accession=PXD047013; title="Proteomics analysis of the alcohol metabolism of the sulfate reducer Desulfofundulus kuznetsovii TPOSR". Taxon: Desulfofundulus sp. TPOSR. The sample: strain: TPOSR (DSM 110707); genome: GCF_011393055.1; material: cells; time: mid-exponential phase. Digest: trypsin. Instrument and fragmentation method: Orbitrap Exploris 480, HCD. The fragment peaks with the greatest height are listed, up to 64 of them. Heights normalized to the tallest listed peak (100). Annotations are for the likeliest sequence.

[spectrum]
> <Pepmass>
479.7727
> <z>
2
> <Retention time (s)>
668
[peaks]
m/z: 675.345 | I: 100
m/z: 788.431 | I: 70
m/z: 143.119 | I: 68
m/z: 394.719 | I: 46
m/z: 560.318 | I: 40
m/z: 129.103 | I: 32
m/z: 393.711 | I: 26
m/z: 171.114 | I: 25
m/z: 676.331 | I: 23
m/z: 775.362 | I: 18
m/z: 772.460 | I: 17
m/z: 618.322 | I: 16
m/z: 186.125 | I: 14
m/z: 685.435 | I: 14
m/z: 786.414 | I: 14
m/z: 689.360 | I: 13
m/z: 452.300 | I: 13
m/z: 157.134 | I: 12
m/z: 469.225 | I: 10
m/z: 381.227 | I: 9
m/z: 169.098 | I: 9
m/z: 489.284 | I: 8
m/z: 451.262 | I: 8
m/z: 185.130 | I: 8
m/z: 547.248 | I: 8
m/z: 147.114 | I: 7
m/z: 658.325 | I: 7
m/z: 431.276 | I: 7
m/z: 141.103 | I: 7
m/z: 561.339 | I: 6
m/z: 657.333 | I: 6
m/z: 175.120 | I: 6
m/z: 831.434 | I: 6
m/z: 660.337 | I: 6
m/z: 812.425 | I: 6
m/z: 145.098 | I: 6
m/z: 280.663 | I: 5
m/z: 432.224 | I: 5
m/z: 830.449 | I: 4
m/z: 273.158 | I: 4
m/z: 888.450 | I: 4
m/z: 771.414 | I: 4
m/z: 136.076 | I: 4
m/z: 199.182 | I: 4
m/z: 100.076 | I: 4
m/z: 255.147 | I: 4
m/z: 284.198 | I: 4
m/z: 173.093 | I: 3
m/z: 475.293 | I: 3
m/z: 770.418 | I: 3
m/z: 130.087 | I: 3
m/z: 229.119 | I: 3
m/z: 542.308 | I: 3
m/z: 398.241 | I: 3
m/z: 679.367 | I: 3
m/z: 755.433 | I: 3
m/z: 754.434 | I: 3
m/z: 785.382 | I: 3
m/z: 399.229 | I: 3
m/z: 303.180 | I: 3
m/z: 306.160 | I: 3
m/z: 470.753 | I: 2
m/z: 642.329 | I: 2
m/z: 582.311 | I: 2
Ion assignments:
129.103 y1-18
130.087 y1-17
143.119 a2
147.114 y1
171.114 b2
186.125 y2-18
229.119 int ID
280.663 y5^2
284.198 b3
394.719 y7^2
399.229 b4
431.276 y4
451.262 y8^2
542.308 y5-18
560.318 y5
657.333 y6-18
658.325 y6-17
675.345 y6
770.418 y7-18
788.431 y7
812.425 b8
First choice: GLIDERAGK [0.99]
Modified residues: none | Elemental formula: C40H71N13O14 | Error: +6.8 ppm | Bonds covered: 6 of 8 | Neutral mass: 957.531 Da | Specificity: one end was not made by the enzyme